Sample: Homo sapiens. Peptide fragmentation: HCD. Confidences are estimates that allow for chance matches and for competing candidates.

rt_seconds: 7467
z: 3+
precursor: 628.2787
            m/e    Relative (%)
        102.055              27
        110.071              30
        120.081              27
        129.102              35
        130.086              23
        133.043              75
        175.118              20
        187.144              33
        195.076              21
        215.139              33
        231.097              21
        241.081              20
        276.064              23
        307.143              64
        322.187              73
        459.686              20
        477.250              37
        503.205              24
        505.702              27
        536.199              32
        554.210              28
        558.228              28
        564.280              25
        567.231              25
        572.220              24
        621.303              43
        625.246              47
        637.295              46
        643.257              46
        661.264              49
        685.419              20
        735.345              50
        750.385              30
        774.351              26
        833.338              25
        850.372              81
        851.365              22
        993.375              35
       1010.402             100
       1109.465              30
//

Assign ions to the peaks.
a1 = 102.055 | y1-H2O = 129.102 | y1-NH3 = 130.086 | immonium C(cam) = 133.043 | a2 = 231.097 | b2-H2O = 241.081 | internal C(cam)D = 276.064 | y2 = 307.143 | y4 = 477.250 | y9^2 = 505.702 | y5 = 564.280 | b5-H2O = 572.220 | y6 = 621.303 | b6-H2O = 643.257 | b6 = 661.264 | y7 = 735.345 | b7 = 774.351 | y8-NH3 = 833.338 | y8 = 850.372 | y9-NH3 = 993.375 | y9 = 1010.402 | y10 = 1109.465

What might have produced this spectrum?
EEETTALVC(cam)DNGSGLC(cam)K
Confidence: 99%

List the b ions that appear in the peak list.
b6 and b7.